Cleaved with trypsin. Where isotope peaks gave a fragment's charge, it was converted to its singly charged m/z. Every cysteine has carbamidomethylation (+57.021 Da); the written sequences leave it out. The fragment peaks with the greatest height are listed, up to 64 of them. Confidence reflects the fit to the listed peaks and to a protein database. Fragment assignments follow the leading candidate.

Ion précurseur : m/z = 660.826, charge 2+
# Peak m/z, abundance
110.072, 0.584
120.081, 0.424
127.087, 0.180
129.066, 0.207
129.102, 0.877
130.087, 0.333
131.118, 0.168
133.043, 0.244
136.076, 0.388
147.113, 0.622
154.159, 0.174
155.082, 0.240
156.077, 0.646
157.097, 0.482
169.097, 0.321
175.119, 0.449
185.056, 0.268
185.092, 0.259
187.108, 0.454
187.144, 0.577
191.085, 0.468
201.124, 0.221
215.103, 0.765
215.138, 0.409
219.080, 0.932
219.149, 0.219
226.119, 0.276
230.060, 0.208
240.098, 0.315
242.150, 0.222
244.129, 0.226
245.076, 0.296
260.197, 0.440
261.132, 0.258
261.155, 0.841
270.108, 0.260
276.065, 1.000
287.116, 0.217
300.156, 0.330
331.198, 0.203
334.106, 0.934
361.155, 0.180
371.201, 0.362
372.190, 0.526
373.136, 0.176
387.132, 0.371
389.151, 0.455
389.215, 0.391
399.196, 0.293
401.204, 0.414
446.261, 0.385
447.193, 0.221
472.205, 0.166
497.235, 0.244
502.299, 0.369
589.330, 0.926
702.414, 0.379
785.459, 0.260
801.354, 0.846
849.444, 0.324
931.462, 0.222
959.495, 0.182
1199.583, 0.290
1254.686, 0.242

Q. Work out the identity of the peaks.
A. y1 147.113; y2 261.155; y3 389.215; y4 502.299; y5 589.330; y6 702.414; y7 849.444; b2 215.103; b4 472.205; y1-H2O 129.102; y1-NH3 130.087; y2-NH3 244.129; y3-H2O 371.201; y3-NH3 372.190; y8-H2O 959.495; a2 187.108; int(DEQ) 373.136

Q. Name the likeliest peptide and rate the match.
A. VDEQM[Oxidation]LSIQNK [99%]

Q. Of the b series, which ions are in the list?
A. b2 and b4.

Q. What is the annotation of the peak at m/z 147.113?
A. m/z 147.113 is y1: the last residue (K), charge 1+.